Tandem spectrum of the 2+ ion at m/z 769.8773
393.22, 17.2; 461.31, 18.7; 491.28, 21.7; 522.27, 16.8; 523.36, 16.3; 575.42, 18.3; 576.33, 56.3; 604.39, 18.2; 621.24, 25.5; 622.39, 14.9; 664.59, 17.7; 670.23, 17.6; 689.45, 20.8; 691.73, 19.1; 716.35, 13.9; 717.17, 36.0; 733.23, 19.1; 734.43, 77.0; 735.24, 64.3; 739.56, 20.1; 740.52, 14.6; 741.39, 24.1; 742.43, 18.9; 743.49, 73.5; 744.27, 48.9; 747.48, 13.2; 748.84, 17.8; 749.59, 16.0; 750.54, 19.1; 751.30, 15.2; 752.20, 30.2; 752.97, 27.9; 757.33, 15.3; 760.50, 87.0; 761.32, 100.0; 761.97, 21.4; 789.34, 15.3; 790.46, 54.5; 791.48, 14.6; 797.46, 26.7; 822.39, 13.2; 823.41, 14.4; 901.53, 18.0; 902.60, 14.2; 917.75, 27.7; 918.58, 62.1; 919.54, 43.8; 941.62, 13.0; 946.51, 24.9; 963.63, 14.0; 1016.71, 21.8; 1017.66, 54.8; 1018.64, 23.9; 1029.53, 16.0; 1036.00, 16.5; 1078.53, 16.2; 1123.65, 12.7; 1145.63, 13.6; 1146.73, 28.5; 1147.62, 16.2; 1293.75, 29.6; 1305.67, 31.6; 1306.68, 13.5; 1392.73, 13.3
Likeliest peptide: MNFEVQTLN(deam)NISK
Probability correct: 95%
Mass error: -3.0 ppm; Matched intensity: 42%; Backbone bonds with an ion: 10 of 12
Fragment ions:
393.22, 17.2 = b_3+; 461.31, 18.7 = y_4+; 491.28, 21.7 = ?; 522.27, 16.8 = b_4+; 523.36, 16.3 = ?; 575.42, 18.3 = ?; 576.33, 56.3 = y_5+; 604.39, 18.2 = b_5-NH3+; 621.24, 25.5 = b_5+; 622.39, 14.9 = ?; 664.59, 17.7 = ?; 670.23, 17.6 = ?; 689.45, 20.8 = y_6+; 691.73, 19.1 = ?; 716.35, 13.9 = ?; 717.17, 36.0 = ?; 733.23, 19.1 = ?; 734.43, 77.0 = ?; 735.24, 64.3 = ?; 739.56, 20.1 = ?; 740.52, 14.6 = ?; 741.39, 24.1 = ?; 742.43, 18.9 = ?; 743.49, 73.5 = ?; 744.27, 48.9 = ?; 747.48, 13.2 = ?; 748.84, 17.8 = ?; 749.59, 16.0 = ?; 750.54, 19.1 = ?; 751.30, 15.2 = ?; 752.20, 30.2 = ?; 752.97, 27.9 = ?; 757.33, 15.3 = ?; 760.50, 87.0 = ?; 761.32, 100.0 = parent-H2O++; 761.97, 21.4 = ?; 789.34, 15.3 = ?; 790.46, 54.5 = y_7+; 791.48, 14.6 = y_7+ iso1; 797.46, 26.7 = ?; 822.39, 13.2 = ?; 823.41, 14.4 = ?; 901.53, 18.0 = y_8-NH3+; 902.60, 14.2 = ?; 917.75, 27.7 = ?; 918.58, 62.1 = y_8+; 919.54, 43.8 = y_8+ iso1; 941.62, 13.0 = ?; 946.51, 24.9 = b_8-NH3+; 963.63, 14.0 = b_8+; 1016.71, 21.8 = ?; 1017.66, 54.8 = y_9+; 1018.64, 23.9 = y_9+ iso1; 1029.53, 16.0 = ?; 1036.00, 16.5 = ?; 1078.53, 16.2 = b_9+; 1123.65, 12.7 = ?; 1145.63, 13.6 = ?; 1146.73, 28.5 = y_10+; 1147.62, 16.2 = y_10+ iso1; 1293.75, 29.6 = y_11+; 1305.67, 31.6 = b_11+; 1306.68, 13.5 = b_11+ iso1; 1392.73, 13.3 = b_12+

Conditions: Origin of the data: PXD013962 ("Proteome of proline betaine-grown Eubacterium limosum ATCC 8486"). Species: Eubacterium limosum. Conditions of this sample: strain: ATCC 8486; material: cells; medium: defined medium with 50 mM proline betaine; treatment: growth substrate proline betaine. The proteins were cleaved with trypsin. Spectra were acquired on Orbitrap Fusion. Low-resolution MS/MS; allow 0.5 m/z on fragment masses.